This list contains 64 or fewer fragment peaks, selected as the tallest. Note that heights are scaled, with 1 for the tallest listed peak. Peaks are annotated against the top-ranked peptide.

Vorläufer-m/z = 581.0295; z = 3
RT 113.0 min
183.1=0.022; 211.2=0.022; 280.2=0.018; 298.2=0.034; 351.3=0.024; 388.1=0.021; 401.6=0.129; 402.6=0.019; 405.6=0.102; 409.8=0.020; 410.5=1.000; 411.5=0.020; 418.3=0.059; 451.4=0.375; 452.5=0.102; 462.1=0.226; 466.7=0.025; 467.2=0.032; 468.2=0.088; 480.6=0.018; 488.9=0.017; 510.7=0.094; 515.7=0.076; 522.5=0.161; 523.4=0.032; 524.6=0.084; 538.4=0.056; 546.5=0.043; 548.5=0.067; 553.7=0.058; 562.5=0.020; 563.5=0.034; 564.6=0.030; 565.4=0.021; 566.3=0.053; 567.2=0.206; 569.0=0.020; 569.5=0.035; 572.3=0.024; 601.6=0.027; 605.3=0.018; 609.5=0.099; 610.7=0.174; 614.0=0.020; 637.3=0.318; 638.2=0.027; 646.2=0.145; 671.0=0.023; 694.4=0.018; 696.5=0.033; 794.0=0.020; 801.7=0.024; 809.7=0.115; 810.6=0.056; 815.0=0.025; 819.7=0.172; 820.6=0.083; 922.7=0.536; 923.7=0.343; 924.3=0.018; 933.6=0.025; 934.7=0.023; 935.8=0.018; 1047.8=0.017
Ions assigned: 451.4 [y1], 522.5 [y2], 609.5 [y3], 819.7 [y5], 410.5 [y5++], 696.5 [b3], 809.7 [b4], 405.6 [b4++], 922.7 [b5], 462.1 [b5++], 510.7 [b6++], 567.2 [b7++], 610.7 [b8++], 646.2 [b9++], 401.6 [y5-H2O++], 601.6 [b8-H2O++], 637.3 [b9-H2O++], 452.5 [y1 isotope], 810.6 [b4 isotope], 820.6 [y5 isotope], 923.7 [b5 isotope]
Suggested sequence: (tmtpro)-DLYLIPLSAK(tmtpro) - confident
Calculated mass: 1740.0683 Da
Precursor error: -0.9 ppm
Bond coverage: 7 of 9
Protein: Death-inducer obliterator 1 (Dido1, Q8C9B9)
Position in protein: 1153-1162
Taxon: Mus musculus
Observed mass: 1740.067 Da
Order not fixed by the main ion series: D1-Y3

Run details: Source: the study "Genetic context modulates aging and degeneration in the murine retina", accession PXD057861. The material is from Mus musculus. Cleaved with trypsin. Fragmentation: CID; instrument: Orbitrap Eclipse. Fragment m/z values are accurate only to about 0.5.